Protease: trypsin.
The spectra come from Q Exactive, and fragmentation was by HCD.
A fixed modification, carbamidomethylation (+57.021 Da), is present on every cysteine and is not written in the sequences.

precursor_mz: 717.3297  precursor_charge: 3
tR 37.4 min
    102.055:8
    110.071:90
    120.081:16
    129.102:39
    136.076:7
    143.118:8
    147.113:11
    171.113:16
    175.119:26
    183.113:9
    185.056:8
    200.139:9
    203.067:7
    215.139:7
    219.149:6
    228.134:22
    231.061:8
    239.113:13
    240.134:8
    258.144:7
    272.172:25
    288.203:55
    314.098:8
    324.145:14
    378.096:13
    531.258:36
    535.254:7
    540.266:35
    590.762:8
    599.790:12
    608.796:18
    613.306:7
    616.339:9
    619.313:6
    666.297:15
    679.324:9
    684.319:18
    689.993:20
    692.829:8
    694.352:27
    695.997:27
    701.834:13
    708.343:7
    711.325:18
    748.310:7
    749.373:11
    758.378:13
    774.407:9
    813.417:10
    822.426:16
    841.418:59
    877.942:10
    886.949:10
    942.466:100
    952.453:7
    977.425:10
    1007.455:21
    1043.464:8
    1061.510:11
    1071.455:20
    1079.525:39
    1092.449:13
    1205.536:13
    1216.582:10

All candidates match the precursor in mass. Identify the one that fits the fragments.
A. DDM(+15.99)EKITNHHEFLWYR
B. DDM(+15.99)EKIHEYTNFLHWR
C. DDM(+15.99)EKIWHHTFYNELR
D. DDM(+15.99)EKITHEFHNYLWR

It's C: DDM(+15.99)EKIWHHTFYNELR. In terms of matched b and y ions, the counts are 8 for A, 8 for B, 17 for C and 8 for D.

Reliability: high, 99%
Fragment assignments: 102.055 [E immonium], 110.071 [H immonium], 120.081 [F immonium], 136.076 [Y immonium], 175.119 [y1], 203.067 [a2], 231.061 [b2], 239.113 [int. HT], 240.134 [int. EK-H2O], 258.144 [int. EK], 288.203 [y2], 314.098 [b3-CH4SO], 324.145 [int. WH], 378.096 [b3], 531.258 [y8-H2O^2], 540.266 [y8^2], 599.790 [y9-H2O^2], 608.796 [y9^2], 684.319 [b6-CH4SO], 692.829 [y10-H2O^2], 694.352 [y5], 695.997 [precursor-CH4SO^3], 701.834 [y10^2], 711.325 [precursor-H2O^3], 748.310 [b6], 749.373 [y11-H2O^2], 758.378 [y11^2], 813.417 [y12-H2O^2], 822.426 [y12^2], 841.418 [y6], 877.942 [y13-H2O^2], 886.949 [y13^2], 942.466 [y7], 1007.455 [b8-CH4SO], 1043.464 [a8], 1061.510 [y8-H2O], 1071.455 [b8], 1079.525 [y8], 1216.582 [y9]